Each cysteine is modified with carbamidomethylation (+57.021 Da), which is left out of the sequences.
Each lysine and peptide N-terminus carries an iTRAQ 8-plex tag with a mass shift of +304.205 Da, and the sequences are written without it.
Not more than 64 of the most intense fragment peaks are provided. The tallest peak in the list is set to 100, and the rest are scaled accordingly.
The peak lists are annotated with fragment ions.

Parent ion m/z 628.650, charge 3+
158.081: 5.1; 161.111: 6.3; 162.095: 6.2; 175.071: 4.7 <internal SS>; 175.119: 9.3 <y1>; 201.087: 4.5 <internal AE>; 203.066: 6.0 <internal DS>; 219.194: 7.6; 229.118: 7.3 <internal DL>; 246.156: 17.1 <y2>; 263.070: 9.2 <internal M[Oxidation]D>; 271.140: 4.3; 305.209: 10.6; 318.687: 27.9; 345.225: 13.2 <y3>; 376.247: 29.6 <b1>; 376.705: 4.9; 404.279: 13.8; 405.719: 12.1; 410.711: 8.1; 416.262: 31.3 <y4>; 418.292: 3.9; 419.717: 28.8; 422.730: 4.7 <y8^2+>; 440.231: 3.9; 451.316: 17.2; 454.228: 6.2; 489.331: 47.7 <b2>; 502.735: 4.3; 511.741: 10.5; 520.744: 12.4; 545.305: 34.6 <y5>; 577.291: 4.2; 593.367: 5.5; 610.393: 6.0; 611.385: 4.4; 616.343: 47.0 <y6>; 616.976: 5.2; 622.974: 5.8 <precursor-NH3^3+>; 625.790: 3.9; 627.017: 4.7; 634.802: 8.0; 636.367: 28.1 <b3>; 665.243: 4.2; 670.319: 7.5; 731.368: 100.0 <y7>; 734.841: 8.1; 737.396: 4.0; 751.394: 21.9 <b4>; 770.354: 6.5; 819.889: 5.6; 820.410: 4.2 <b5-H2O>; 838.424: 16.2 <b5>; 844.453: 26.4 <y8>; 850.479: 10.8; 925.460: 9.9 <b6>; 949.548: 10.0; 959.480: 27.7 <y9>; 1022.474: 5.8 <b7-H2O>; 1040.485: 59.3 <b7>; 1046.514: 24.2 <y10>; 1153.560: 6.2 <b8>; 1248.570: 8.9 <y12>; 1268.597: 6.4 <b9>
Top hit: ALM[Oxidation]DSSDLDAEAVAR
Confidence: 0.99
Molecular formula: C70[13C]7H130N21[15N]O30S
Theoretical neutral mass: 1882.9249 Da
Intensity explained: 68%
From protein: Uncharacterized protein (PHATR_21135, B5Y3Y0)
Residues: 129-143
Species: Phaeodactylum tricornutum
Measured neutral mass: 1882.928 Da
Order not fixed by the main ion series: none

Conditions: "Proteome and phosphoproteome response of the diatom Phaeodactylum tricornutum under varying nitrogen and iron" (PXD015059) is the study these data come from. This one is from Phaeodactylum tricornutum. Conditions of this sample: material: cells. Cleaved with trypsin. The instrument was LTQ Orbitrap Velos.